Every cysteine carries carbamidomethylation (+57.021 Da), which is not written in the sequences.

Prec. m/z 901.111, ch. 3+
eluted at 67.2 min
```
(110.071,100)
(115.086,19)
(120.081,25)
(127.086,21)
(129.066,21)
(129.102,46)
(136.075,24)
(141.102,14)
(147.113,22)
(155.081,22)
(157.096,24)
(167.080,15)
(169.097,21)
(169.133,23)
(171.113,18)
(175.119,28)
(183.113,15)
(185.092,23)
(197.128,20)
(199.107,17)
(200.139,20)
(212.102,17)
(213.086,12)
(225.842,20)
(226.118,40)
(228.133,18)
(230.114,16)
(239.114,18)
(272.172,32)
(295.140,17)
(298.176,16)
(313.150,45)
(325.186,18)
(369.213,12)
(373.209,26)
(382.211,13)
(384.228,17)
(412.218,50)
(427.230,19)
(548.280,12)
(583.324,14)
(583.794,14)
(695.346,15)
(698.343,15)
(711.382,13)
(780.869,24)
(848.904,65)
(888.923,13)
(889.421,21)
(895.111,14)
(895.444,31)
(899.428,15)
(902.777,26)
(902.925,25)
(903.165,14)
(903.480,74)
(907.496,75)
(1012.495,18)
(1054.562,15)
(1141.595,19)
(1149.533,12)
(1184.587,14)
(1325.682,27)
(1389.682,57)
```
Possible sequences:
  TPVANQSSNLTATQM[Oxidation]SFPVQGVHTVA (prob. 0.99)
Explained intensity: 30% | Backbone bonds with an ion: 13 of 25 | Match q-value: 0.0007 | Protein match: AT-rich interactive domain-containing protein 2 (ARID2, Q68CP9) | Residues: 653-678 | Protein's organism: Homo sapiens | Residues whose order the peaks leave open: T1-P2, N5-S7, S8-N9, T11-A12, T13-M15, P18-V19, G21-V22, H23-A26
Matched peaks:
427.23 → y4+
583.32 → y6+
711.38 → y7+
907.50 → y9+
1054.56 → y10+
1141.60 → y11+
199.11 → b2+
298.18 → b3+
369.21 → b4+
698.34 → b7+
899.43 → b9+
1012.50 → b10+
1184.59 → b12+
171.11 → a2+
895.11 → parent-H2O+++
895.44 → parent-NH3+++
325.19 → PVQ internal
382.21 → PVAN internal
110.07 → imm. H
120.08 → imm. F

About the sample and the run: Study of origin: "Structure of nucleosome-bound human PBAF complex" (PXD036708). Derived from Homo sapiens. Experimental condition: strain: Expi293F; material: purified recombinant PBAF complex bound to acetylated nucleosome; treatment: DSS cross-linking with ADP-BeF3. Digested with trypsin. Mass spectrometer Q Exactive, fragmentation HCD.